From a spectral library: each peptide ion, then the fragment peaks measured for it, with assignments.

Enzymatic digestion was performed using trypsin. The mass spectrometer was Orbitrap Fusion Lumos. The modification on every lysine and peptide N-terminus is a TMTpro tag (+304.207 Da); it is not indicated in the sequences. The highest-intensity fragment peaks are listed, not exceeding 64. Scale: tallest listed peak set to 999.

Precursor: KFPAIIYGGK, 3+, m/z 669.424
110.071, 299
217.133, 58 = internal-FP-CO
226.811, 92
226.827, 292
230.170, 224
233.179, 140
245.128, 71 = internal-FP
282.182, 73 = internal-PAI
305.214, 203 = tag ion
323.226, 222
369.261, 249 = b1++
388.287, 144
404.284, 130
428.799, 148
442.796, 403 = b2++
451.320, 424 = y1+
490.596, 108
508.342, 212 = y2+
512.843, 270
526.841, 999 = b4++
565.363, 758 = y3+
569.385, 261
583.383, 924 = b5++
605.394, 101
639.926, 356 = b6++
640.426, 407 = b6++ 13C
647.350, 322
656.877, 112
723.449, 128
728.425, 800 = y4+
737.513, 169 = b1+
745.932, 101
746.422, 130
759.931, 184
791.932, 97
841.509, 416 = y5+
845.486, 322
884.586, 137 = b2+
889.551, 116
897.559, 62
898.557, 94
923.070, 210
923.569, 655
925.569, 260
926.575, 470
954.594, 99 = y6+
958.566, 132
1004.626, 90
1005.626, 106
1009.630, 62
1010.644, 92
1052.679, 84 = b4+
1122.684, 265 = y8+
1124.716, 78
1165.756, 67 = b5+
1166.764, 87 = b5+ 13C
1181.678, 68
1269.753, 89 = y9+
1270.756, 108 = y9+ 13C
1683.991, 91
1684.994, 239
1693.009, 86
1696.026, 114
1697.024, 193
Reliability: 99%

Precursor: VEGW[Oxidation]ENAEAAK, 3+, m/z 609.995
167.055, 59
201.087, 14
221.084, 83
225.043, 20
226.822, 140
230.170, 35
239.095, 178
281.051, 34
285.009, 149
299.061, 203
305.215, 22 = tag ion
315.131, 14
323.226, 35
344.976, 26
355.069, 999
359.029, 21
371.101, 14
373.079, 40
388.289, 13
396.713, 12
400.984, 31
404.283, 40 = b1+
415.036, 83
418.995, 96
429.089, 21
437.249, 24
451.320, 129 = y1+
461.236, 27
489.055, 23
519.270, 33
522.356, 104 = y2+
533.326, 34 = b2+
553.774, 52
569.814, 507
590.346, 138 = b3+
593.393, 84 = y3+
620.360, 26
722.439, 27 = y4+
723.366, 19
745.378, 14
764.423, 18 = a4+
783.386, 13
792.419, 60 = b4+
834.918, 13
836.436, 11
921.461, 47 = b5+
960.462, 12
977.487, 55
981.492, 40
983.502, 31
1035.511, 12 = b6+
1057.618, 22
1058.496, 32
1062.645, 13
1064.514, 24
1407.847, 10
Reliability: 90%